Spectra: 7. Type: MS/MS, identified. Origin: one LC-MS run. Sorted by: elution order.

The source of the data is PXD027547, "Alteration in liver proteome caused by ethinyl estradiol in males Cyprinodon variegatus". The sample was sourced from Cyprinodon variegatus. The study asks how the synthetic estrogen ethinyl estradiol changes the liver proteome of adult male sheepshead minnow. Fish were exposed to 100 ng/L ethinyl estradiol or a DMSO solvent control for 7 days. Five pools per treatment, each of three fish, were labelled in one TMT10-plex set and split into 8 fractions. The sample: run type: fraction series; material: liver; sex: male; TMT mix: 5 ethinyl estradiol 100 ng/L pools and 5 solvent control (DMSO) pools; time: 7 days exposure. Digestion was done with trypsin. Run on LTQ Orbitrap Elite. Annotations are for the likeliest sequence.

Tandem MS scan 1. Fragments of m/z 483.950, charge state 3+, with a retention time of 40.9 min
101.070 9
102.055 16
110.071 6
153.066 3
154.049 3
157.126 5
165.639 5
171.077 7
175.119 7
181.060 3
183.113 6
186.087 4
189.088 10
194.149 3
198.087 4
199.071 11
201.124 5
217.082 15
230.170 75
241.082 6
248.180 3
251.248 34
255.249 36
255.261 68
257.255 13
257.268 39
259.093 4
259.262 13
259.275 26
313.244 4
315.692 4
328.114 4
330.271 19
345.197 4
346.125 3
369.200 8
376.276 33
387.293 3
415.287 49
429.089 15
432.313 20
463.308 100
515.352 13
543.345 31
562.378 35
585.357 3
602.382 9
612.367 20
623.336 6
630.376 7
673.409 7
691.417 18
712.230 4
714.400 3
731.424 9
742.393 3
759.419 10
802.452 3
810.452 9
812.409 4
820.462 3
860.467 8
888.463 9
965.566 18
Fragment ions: 376.28 is y1 +K[TMT6plex] | 463.31 is y2 +S | 562.38 is y3 +V | 691.42 is y4 +E | 820.46 is y5 +E | 415.29 is b2 +K[TMT6plex]G | 543.35 is b3 +Q | 630.38 is b4 +S | 315.69 is b4 2+ | 759.42 is b5 +E | 888.46 is b6 +E | 673.41 is y4-H2O | 802.45 is y5-H2O | 612.37 is b4-H2O | 742.39 is b5-NH3 | 330.27 is a1 | 387.29 is a2 | 515.35 is a3 | 602.38 is a4 | 731.42 is a5 | 860.47 is a6 | 328.11 is internal SEE-H2O | 346.13 is internal SEE | 101.07 is immonium Q | 102.06 is immonium E | 230.17 is cleaved tag
Candidates, best first: {"K[TMT6plex]GQSEEVSK[TMT6plex]": "95%"}
Cleavages seen: 7 of 8
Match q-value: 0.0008
Stretches of unproven order: K1-G2

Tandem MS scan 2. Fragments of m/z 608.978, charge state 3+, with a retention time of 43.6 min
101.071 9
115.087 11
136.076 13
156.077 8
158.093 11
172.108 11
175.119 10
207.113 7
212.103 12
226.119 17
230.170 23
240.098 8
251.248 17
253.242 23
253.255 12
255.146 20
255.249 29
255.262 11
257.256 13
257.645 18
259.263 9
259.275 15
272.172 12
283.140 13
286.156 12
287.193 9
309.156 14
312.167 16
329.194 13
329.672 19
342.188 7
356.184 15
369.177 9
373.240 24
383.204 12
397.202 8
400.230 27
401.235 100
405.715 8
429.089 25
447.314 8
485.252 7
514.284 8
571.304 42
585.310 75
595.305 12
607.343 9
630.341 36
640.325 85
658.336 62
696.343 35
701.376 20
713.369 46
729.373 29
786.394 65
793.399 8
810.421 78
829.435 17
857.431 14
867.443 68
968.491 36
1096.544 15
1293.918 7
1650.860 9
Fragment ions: 175.12 is y1 +R | 272.17 is y2 +P | 329.19 is y3 +G | 400.23 is y4 +A | 585.31 is y6 +GQ | 713.37 is y7 +Q | 810.42 is y8 +P | 405.72 is y8 2+ | 867.44 is y9 +G | 968.49 is y10 +T | 1096.54 is y12 +GA | 287.19 is b1 +[TMT6plex]-G | 401.24 is b2 +N | 514.28 is b3 +P[Oxidation] | 571.30 is b4 +G | 658.34 is b5 +S | 729.37 is b6 +A | 786.39 is b7 +G | 857.43 is b8 +A | 158.09 is y1-NH3 | 255.15 is y2-NH3 | 312.17 is y3-NH3 | 383.20 is y4-NH3 | 696.34 is y7-NH3 | 793.40 is y8-NH3 | 397.20 is y8-NH3 2+ | 640.33 is b5-H2O | 373.24 is a2 | 630.34 is a5 | 701.38 is a6 | 829.44 is a8 | 226.12 is internal PQ | 283.14 is internal GPQ | 101.07 is immonium Q | 230.17 is cleaved tag
Candidates, best first: {"[TMT6plex]-GNP[Oxidation]GSAGATGPQGQAGPR": "90%"}
Cleavages seen: 16 of 17
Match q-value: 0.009
Source protein: Collagen, type I, alpha 2 (A0A3Q2FX51)
Stretches of unproven order: G13-Q14

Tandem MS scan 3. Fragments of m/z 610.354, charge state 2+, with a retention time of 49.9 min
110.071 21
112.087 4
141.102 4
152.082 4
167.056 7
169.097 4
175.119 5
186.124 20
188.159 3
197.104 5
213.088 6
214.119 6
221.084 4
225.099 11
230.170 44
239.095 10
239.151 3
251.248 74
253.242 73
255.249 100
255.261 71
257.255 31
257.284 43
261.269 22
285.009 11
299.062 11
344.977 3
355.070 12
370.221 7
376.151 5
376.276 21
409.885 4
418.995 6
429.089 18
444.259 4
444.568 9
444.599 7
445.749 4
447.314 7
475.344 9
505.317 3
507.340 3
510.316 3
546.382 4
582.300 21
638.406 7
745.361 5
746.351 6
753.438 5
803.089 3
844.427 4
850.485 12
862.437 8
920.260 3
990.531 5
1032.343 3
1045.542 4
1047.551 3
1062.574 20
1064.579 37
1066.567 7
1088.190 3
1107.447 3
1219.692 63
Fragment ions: 376.28 is y1 +K[TMT6plex] | 475.34 is y2 +V | 638.41 is y3 +Y | 753.44 is y4 +D | 850.49 is y5 +P | 214.12 is b2 +NV | 370.22 is b3 +R | 582.30 is b5 +PD | 745.36 is b6 +Y | 844.43 is b7 +V | 186.12 is a2 | 1219.69 is prec | 112.09 is immonium R-NH3 | 230.17 is cleaved tag
Candidates, best first: {"NVRPDYVK[TMT6plex]": "90%"}
Cleavages seen: 6 of 7
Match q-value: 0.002
Source protein: Superoxide dismutase (A0A3Q2DLC5)
Stretches of unproven order: N1-V2

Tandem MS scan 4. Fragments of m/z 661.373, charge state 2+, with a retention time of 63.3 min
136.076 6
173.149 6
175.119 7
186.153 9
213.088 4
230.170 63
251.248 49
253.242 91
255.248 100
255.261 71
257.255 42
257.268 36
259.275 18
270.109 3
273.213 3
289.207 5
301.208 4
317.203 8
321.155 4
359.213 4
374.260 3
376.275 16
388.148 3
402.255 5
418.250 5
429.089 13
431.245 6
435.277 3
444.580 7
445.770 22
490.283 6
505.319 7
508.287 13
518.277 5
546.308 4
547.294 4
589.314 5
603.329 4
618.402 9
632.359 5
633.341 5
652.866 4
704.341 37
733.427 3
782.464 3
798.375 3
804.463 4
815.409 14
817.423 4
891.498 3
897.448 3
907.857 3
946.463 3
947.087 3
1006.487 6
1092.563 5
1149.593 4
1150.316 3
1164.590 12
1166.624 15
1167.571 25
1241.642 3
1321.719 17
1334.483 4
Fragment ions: 376.28 is y1 +K[TMT6plex] | 505.32 is y2 +E | 618.40 is y3 +I | 733.43 is y4 +D | 804.46 is y5 +A | 891.50 is y6 +S | 317.20 is b1 +[TMT6plex]-S | 431.25 is b2 +N | 518.28 is b3 +S | 589.31 is b4 +A | 704.34 is b5 +D | 817.42 is b6 +I | 946.46 is b7 +E | 289.21 is a1 | 490.28 is a3 | 230.17 is cleaved tag
Candidates, best first: {"[TMT6plex]-SNSADIEK[TMT6plex]": "90%"}
Cleavages seen: 7 of 7
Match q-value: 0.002
Source protein: Mesencephalic astrocyte-derived neurotrophic factor (A0A3Q2EF80)
Stretches of unproven order: none

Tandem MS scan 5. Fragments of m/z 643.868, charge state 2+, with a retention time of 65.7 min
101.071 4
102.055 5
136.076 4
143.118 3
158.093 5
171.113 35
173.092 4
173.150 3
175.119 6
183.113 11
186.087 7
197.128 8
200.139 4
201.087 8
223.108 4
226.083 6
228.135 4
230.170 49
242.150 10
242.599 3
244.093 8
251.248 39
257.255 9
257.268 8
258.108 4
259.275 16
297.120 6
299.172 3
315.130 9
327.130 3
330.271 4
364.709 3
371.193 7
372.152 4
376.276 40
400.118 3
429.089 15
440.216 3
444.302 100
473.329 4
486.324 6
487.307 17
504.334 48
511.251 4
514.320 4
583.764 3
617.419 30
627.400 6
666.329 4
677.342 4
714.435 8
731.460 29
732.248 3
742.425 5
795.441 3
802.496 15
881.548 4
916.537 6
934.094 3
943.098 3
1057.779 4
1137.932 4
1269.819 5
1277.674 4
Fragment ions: 376.28 is y1 +K[TMT6plex] | 504.33 is y2 +Q | 617.42 is y3 +L | 731.46 is y4 +N | 802.50 is y5 +A | 916.54 is y6 +N | 171.11 is b2 +IG | 242.15 is b3 +A | 371.19 is b4 +E | 486.32 is y2-H2O | 487.31 is y2-NH3 | 714.44 is y4-NH3 | 143.12 is a2 | 258.11 is internal GAE | 297.12 is internal AEN-H2O | 299.17 is internal ANL | 315.13 is internal AEN | 372.15 is internal GAEN | 101.07 is immonium Q | 102.06 is immonium E | 230.17 is cleaved tag
Candidates, best first: {"IGAENANLQK[TMT6plex]": "99%"}
Cleavages seen: 8 of 9
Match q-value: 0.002
Source protein: Carbonic anhydrase (A0A3Q2G2H2)
Stretches of unproven order: I1-G2

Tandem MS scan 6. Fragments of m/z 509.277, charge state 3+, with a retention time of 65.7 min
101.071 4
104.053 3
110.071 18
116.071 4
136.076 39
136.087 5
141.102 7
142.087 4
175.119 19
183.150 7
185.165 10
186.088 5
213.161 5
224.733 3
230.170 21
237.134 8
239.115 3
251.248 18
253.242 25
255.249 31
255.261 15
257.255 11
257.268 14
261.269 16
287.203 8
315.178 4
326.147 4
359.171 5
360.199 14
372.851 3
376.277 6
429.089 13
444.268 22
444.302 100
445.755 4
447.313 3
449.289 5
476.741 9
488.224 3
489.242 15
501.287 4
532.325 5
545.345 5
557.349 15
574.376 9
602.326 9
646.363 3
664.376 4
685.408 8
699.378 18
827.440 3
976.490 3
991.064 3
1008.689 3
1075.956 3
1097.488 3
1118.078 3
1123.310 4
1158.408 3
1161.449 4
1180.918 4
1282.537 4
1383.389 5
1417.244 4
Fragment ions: 175.12 is y1 +R | 360.20 is y3 +GQ | 489.24 is y4 +E | 602.33 is y5 +L | 699.38 is y6 +P | 976.49 is y8 +NY | 213.16 is b2 +VI | 449.29 is b4 +VH | 664.38 is b6 +TN | 827.44 is b7 +Y | 532.33 is b5-H2O | 646.36 is b6-H2O | 185.17 is a2 | 101.07 is immonium Q | 110.07 is immonium H | 136.08 is immonium Y
Candidates, best first: {"VIVHTNYPLEGQR": "99%"}
Cleavages seen: 9 of 12
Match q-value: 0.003
Source protein: Amylo-alpha-1, 6-glucosidase, 4-alpha-glucanotransferase a (A0A3Q2DR60)
Stretches of unproven order: V1-I2, V3-H4, G11-Q12

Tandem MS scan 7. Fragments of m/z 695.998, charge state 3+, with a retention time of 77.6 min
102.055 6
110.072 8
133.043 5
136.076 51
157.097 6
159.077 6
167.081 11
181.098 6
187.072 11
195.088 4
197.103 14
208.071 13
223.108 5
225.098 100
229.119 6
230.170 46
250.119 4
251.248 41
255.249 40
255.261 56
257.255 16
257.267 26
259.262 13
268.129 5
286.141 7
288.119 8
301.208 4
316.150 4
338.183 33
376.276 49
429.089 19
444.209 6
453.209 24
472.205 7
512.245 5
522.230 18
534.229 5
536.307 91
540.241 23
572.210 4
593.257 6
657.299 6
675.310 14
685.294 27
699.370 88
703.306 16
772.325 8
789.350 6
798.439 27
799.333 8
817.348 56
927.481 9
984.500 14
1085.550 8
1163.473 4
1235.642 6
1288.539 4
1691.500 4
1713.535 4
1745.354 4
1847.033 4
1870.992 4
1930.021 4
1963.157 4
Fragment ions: 376.28 is y1 +K[TMT6plex] | 536.31 is y2 +C[Carbamidomethyl] | 699.37 is y3 +Y | 798.44 is y4 +V | 927.48 is y5 +E | 984.50 is y6 +G | 1085.55 is y7 +T | 225.10 is b2 +SH | 338.18 is b3 +I | 453.21 is b4 +D | 540.24 is b5 +S | 703.31 is b6 +Y | 817.35 is b7 +N | 1288.54 is b12 | 522.23 is b5-H2O | 685.29 is b6-H2O | 799.33 is b7-H2O | 197.10 is a2 | 512.25 is a5 | 675.31 is a6 | 789.35 is a7 | 159.08 is internal TG | 187.07 is internal GE | 229.12 is internal ID | 268.13 is internal PST-H2O | 286.14 is internal PST | 288.12 is internal TGE | 316.15 is internal IDS | 472.21 is internal PSTGE | 102.06 is immonium E | 110.07 is immonium H | 133.04 is immonium C(cam) | 136.08 is immonium Y | 230.17 is cleaved tag
Candidates, best first: {"SHIDSYNPSTGEVYC[Carbamidomethyl]K[TMT6plex]": "99%"}
Cleavages seen: 13 of 15
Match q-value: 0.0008
Source protein: Aldehyde dehydrogenase 8 family, member A1 (A0A3Q2C7C0)
Stretches of unproven order: S1-H2, P8-S9